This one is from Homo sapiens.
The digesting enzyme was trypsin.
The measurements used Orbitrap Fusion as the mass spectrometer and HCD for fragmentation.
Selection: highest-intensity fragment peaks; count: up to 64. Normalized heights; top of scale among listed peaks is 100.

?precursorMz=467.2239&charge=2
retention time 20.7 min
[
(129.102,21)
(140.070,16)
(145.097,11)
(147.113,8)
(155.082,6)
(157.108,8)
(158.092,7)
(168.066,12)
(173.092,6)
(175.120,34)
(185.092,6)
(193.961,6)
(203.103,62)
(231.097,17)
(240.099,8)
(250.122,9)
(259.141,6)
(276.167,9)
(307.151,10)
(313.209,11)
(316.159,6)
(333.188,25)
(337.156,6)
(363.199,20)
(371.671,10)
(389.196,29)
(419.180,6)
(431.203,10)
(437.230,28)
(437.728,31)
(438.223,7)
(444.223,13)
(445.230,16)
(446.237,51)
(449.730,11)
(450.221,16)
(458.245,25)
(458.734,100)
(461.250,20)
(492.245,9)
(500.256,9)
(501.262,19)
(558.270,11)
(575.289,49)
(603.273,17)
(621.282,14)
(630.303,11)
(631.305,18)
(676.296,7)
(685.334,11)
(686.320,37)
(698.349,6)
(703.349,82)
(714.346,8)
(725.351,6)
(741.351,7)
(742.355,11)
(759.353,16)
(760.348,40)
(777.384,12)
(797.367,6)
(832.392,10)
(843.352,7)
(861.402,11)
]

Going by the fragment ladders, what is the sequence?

A precursor at m/z 467.2239 with charge 2+ means a neutral mass of 932.433 Da.

The y ions, taken from the C-terminus, build up from water plus a proton (19.018):
y1 175.120: +156.102 = R
y2 276.167: +101.047 = T
y3 333.188: +57.021 = G
y4 461.250: +128.062 = Q
y5 575.289: +114.039 = N
y6 703.349: +128.060 = Q
y7 832.392: +129.043 = E
Final y -> MH+: 101.05 = T

Peptide match TEQNQGTR; calc. mass 932.431 Da.

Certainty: very high
Ion assignments: [(175.120, "y1"), (276.167, "y2"), (333.188, "y3"), (461.250, "y4"), (575.289, "y5"), (703.349, "y6"), (832.392, "y7"), (231.097, "b2"), (157.108, "y1-18"), (158.092, "y1-17"), (259.141, "y2-17"), (316.159, "y3-17"), (444.223, "y4-17"), (558.270, "y5-17"), (685.334, "y6-18"), (686.320, "y6-17"), (203.103, "a2")]